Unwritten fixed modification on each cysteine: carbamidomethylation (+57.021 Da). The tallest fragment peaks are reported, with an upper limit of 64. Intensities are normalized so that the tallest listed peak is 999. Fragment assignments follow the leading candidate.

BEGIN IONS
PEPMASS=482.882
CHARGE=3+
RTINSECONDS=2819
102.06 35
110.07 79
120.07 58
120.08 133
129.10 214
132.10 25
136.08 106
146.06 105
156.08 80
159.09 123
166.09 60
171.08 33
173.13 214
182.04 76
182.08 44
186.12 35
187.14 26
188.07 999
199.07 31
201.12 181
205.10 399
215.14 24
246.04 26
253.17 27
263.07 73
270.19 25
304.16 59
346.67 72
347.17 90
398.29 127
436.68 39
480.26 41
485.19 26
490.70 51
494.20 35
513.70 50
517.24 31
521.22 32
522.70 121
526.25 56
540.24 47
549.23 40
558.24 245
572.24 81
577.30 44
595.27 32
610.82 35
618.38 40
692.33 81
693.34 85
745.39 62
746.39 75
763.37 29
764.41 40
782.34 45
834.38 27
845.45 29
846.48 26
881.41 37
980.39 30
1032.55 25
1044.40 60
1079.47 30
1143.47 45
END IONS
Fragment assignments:
205.10,y1
304.16,y2
263.07,b2
436.68,b8²⁺
494.20,b9²⁺
1044.40,b10
522.70,b10²⁺
1143.47,b11
572.24,b11²⁺
199.07,b2-CH4SO
485.19,b9-H2O²⁺
513.70,b10-H2O²⁺
1079.47,b11-CH4SO
347.17,int. M[Oxidation]AK
110.07,imm H
159.09,imm W
Peptide: DM[Oxidation]AKHGTDDGVVW, probability 99%
Elemental formula: C61H91N17O22S
Calculated mass: 1445.6245 Da
Matched intensity: 25%
Cleavages seen: 6 of 12
Protein match: Fibrinogen beta chain (FGB, P02675)
Location: 455-467
Taxon: Homo sapiens
Neutral mass: 1445.624 Da
Stretches of unproven order: D1-M2, A3-D8

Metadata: The sample is from Homo sapiens. Sample conditions: material: prefrontal cortex, sarkosyl-insoluble filament extract; clinical group: FTLD-TDP type C; extract: sarkosyl-insoluble, chymotrypsin digest; fraction: 1. Proteolytic enzyme: chymotrypsin. Peptides were fragmented with HCD and the spectra were recorded on Q Exactive Plus.